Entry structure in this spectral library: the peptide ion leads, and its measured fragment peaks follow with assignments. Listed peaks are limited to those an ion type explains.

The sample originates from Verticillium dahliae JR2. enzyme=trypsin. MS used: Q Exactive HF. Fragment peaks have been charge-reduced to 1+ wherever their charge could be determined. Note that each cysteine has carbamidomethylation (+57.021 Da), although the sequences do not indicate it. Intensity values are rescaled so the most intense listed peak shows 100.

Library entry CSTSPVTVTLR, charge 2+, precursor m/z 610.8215
[
86.0969:20 (imm(L/I))
133.0430:23 (a1)
169.1337:4 (int(PV-CO))
175.1191:17 (y1)
197.1281:7 (int(PV))
201.1238:4 (int(VT))
220.0750:23 (a2)
230.0558:4 (b2-H2O)
248.0699:31 (b2)
331.1067:24 (b3-H2O)
349.1156:11 (b3)
389.2485:8 (y3)
393.2454:9 (y7++)
418.1415:12 (b4-H2O)
488.3172:4 (y4)
589.3673:17 (y5)
688.4319:7 (y6)
785.4880:100 (y7)
872.5218:36 (y8)
973.5675:41 (y9)
1060.5970:7 (y10)
]
Estimated probability: 99%

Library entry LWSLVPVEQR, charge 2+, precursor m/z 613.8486
[
86.0971:24 (imm(L/I))
102.0556:2 (imm(E))
159.0919:10 (imm(W))
173.1282:4 (int(SL-CO))
175.1191:7 (y1)
185.1658:2 (int(LV-CO))
197.1293:2 (int(VP))
201.1235:9 (int(SL))
213.1595:4 (int(LV))
256.1066:2 (int(WS-H2O))
272.1754:27 (a2)
274.1177:2 (int(WS))
300.1680:25 (b2)
303.1767:14 (y2)
314.6720:2 (y5++)
369.1917:25 (b3-H2O)
387.2019:16 (b3)
482.2774:7 (b4-H2O)
599.3597:2 (b5)
611.3148:6 (y5-NH3)
628.3416:100 (y5)
727.4111:24 (y6)
840.4886:10 (y7)
927.5261:72 (y8)
]
Estimated probability: 99%

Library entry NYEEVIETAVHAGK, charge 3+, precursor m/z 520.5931
[
110.0719:23 (imm(H))
129.1026:58 (y1-H2O)
130.0868:11 (y1-NH3)
136.0759:100 (imm(Y))
143.1181:23 (int(AV-CO))
147.1131:16 (y1)
171.1135:11 (int(AV))
185.1651:20 (int(VI-CO))
201.1233:24 (int(EV-CO))
204.1353:12 (y2)
206.6191:5 (y4++)
209.1042:14 (int(HA))
213.0885:7 (int(ET-H2O))
213.1612:6 (int(VI))
215.1399:14 (int(IE-CO))
229.1189:18 (int(EV))
231.0983:11 (int(ET))
241.0817:16 (int(EE-H2O))
243.1343:16 (int(IE))
250.1187:91 (a2)
259.0928:37 (int(EE))
261.0877:12 (b2-NH3)
275.1717:26 (y3)
278.1127:24 (b2)
293.1134:13 (int(YE))
308.1718:5 (int(AVH))
340.1517:6 (int(EEV-H2O))
342.1968:5 (y7++)
358.1595:16 (int(EEV))
394.2179:5 (y4-H2O)
407.1574:11 (b3)
412.2312:62 (y4)
422.1574:6 (int(YEE))
511.2974:22 (y5)
536.1978:6 (b4)
582.3395:23 (y6)
683.3834:60 (y7)
794.4167:37 (y8-H2O)
812.4269:68 (y8)
925.5078:49 (y9)
]
Estimated probability: 99%

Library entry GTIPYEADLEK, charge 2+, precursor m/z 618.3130
[
86.0970:80 (imm(L/I))
102.0557:2 (imm(E))
129.1024:27 (y1-H2O)
130.0865:6 (y1-NH3)
136.0757:9 (imm(Y))
141.0660:5 (b2-H2O)
147.1127:12 (y1)
159.0765:5 (b2)
215.1387:2 (int(TI))
233.1285:20 (int(PY-CO))
254.1495:16 (b3-H2O)
258.1440:7 (y2-H2O)
261.1244:10 (int(PY))
276.1557:6 (y2)
389.2401:10 (y3)
390.1637:6 (int(PYE))
461.2037:2 (int(PYEA))
504.2644:4 (y4)
575.3035:7 (y5)
661.3133:5 (b6)
689.3158:4 (int(PYEADL))
704.3491:19 (y6)
867.4075:25 (y7)
964.4626:100 (y8)
]
Estimated probability: 99%